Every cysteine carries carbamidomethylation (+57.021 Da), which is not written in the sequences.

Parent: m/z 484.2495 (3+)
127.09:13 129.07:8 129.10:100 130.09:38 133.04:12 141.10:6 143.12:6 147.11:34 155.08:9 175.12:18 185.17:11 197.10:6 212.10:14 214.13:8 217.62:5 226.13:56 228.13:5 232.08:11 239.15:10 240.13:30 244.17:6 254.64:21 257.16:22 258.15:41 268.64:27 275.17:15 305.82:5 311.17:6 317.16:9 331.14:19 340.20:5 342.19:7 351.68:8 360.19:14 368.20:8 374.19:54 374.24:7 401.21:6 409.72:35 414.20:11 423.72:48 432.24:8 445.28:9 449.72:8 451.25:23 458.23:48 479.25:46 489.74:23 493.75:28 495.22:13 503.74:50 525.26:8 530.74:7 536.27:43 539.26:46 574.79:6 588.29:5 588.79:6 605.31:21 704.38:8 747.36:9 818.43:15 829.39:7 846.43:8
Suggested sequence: GRQHGPNVCAVQK (very high)
Calculated mass: 1449.7259 Da
Error: +0.5 ppm
Matched intensity: 68%
Measured neutral mass: 1449.727 Da
Fragment assignments:
127.09 13 int GP-CO
129.07 8 unassigned
129.10 100 y1-H2O
130.09 38 y1-NH3
133.04 12 imm. C(cam)
141.10 6 unassigned
143.12 6 unassigned
147.11 34 y1
155.08 9 int GP
175.12 18 unassigned
185.17 11 unassigned
197.10 6 b2-NH3
212.10 14 int PN
214.13 8 b2
217.62 5 unassigned
226.13 56 unassigned
228.13 5 int VQ
232.08 11 int CA
239.15 10 unassigned
240.13 30 unassigned
244.17 6 unassigned
254.64 21 unassigned
257.16 22 y2-H2O
258.15 41 y2-NH3
268.64 27 b5++
275.17 15 y2
305.82 5 unassigned
311.17 6 int PNV
317.16 9 b6++
331.14 19 int VCA
340.20 5 unassigned
342.19 7 b3
351.68 8 unassigned
360.19 14 unassigned
368.20 8 int GPNV
374.19 54 b7++
374.24 7 y3
401.21 6 unassigned
409.72 35 unassigned
414.20 11 unassigned
423.72 48 b8++
432.24 8 unassigned
445.28 9 y4
449.72 8 y8-NH3++
451.25 23 a4
458.23 48 unassigned
479.25 46 b4
489.74 23 unassigned
493.75 28 unassigned
495.22 13 b9-NH3++
503.74 50 b9++
525.26 8 unassigned
530.74 7 b10-NH3++
536.27 43 b5
539.26 46 b10++
574.79 6 unassigned
588.29 5 y5-NH3
588.79 6 b11++
605.31 21 y5
704.38 8 y6
747.36 9 b7
818.43 15 y7
829.39 7 unassigned
846.43 8 b8

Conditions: The specimen is from Homo sapiens. Experimental condition: strain: Panc-1; material: pancreatic ductal adenocarcinoma cells; treatment: pull-down with bait Flag-PAI-1; extract: anti-Flag immunoprecipitate. The peptides come from proteins digested with trypsin. Peptides were fragmented with HCD and the spectra were recorded on Q Exactive Plus.